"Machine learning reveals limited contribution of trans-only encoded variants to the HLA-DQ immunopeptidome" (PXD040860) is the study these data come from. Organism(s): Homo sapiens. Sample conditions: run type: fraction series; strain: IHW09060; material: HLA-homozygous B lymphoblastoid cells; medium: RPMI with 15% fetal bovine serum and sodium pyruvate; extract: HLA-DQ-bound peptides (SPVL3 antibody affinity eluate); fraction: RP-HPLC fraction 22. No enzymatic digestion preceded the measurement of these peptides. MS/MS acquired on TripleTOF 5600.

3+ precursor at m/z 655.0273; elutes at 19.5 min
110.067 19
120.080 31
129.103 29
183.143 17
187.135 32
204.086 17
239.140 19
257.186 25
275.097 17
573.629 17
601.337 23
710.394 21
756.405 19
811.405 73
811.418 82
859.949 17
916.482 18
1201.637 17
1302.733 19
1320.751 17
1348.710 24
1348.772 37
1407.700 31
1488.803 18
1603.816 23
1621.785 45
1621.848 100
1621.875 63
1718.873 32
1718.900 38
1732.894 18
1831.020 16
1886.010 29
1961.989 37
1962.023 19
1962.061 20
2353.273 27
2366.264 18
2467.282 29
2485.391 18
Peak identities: 1621.85 [b15] | 811.42 [b15^2] | 1718.87 [b16] | 1407.70 [y13] | 120.08 [immonium F] | 1348.71 [b12] | 1603.82 [b15-H2O] | 601.34 [b11^2] | 710.39 [b13^2] | 916.48 [b17^2] | 1488.80 [b14-H2O] | 859.95 [b16^2] | 1201.64 [b11]
Peptide call: TIKNVRTATESFASDPIL
Confidence: very likely, 90%
Modified residues: none
Monoisotopic mass: 1962.0422 Da
Mass error: +9.1 ppm
Intensity explained: 37%
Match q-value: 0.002
Taxon: Homo sapiens
Neutral mass: 1962.060 Da